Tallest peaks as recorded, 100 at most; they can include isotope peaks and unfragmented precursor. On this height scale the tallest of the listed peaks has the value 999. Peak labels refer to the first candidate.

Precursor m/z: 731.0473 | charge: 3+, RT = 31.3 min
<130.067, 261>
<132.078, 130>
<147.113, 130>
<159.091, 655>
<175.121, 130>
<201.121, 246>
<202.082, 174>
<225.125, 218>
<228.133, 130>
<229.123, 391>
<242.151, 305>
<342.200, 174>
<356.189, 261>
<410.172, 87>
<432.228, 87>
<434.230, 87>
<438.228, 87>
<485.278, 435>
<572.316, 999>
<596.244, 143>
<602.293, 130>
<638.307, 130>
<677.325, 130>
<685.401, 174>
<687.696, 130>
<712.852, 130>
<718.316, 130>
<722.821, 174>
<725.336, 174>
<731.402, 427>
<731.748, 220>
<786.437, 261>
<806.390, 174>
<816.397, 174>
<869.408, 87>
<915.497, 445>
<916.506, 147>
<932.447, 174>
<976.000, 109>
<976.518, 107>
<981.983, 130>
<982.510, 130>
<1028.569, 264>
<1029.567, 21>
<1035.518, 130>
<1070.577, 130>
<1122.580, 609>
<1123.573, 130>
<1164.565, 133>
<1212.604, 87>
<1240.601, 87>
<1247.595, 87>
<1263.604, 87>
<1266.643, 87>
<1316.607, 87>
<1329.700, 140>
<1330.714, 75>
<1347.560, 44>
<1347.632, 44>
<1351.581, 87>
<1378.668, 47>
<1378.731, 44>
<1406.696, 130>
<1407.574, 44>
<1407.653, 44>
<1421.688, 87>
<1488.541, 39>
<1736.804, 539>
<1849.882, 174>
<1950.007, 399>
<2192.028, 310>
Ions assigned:
  175.121 y1 +R
  485.278 y4 +PNV
  572.316 y5 +S
  685.401 y6 +L
  786.437 y7 +T
  915.497 y8 +E
  1028.569 y9 +L
  1329.700 y12 +SDV
  1950.007 y18
  242.151 b2 +LQ
  356.189 b3 +N
  225.125 b2-17
  932.447 b9-17
  342.200 VLE internal
  916.506 y8 iso1
  1029.567 y9 iso1
  1330.714 y12 iso1
Rank 1: LQNLAGQHSDVLETLSPNVR
Chance of being right: 0.90
PTMs: none; Chemical formula: C93H155N29O32; Precursor mass error: -8.8 ppm; Cleavages seen: 10 of 19; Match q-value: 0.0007; Source protein: Nucleosome assembly protein like (CEY00_Acc17685, A0A2R6QFL5); Neutral mass: 2190.120 Da

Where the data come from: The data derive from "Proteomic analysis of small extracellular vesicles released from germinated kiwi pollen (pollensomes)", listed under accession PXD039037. Origin (species): Actinidia chinensis. EVs pelleted by ultracentrifugation (100000 g) from germination medium, lysed in RIPA, S-trap trypsin digestion, RP-HPLC (C18 microflow) on TripleTOF 6600+, data-dependent acquisition (Top 30). enzyme=trypsin. Recorded on TripleTOF 6600.